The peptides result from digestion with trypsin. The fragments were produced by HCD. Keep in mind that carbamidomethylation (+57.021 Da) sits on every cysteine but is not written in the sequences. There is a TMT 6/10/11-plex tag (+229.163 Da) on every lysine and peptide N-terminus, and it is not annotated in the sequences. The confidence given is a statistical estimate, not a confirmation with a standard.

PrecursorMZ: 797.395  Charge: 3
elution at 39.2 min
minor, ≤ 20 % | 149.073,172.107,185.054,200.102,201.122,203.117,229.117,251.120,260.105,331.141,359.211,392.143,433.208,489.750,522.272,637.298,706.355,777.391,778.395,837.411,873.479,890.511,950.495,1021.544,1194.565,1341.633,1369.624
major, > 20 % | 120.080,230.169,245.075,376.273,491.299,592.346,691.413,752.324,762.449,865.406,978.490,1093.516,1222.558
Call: EYDDLLDEFMQAVTDK (confidence 0.99)
Modified residues: only the fixed ones; Theoretical neutral mass: 2389.1765 Da; Share of listed intensity explained: 94%; Backbone bonds with an ion: 15 of 15; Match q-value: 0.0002; Measured neutral mass: 2389.163 Da; Residues whose order the peaks leave open: none
What each peak is:
120.080 imm(F)
172.107 QA-CO internal
200.102 QA internal
201.122 VT internal
229.117 DL internal
230.169 whole tag
245.075 DE internal
260.105 MQ internal
331.141 MQA internal
359.211 b1+
376.273 y1+
392.143 DEF internal
491.299 y2+
522.272 b2+
592.346 y3+
637.298 b3+
691.413 y4+
752.324 b4+
762.449 y5+
837.411 a5+
865.406 b5+
873.479 y6-NH3+
890.511 y6+
950.495 a6+
978.490 b6+
1021.544 y7+
1093.516 b7+
1194.565 a8+
1222.558 b8+
1341.633 a9+
1369.624 b9+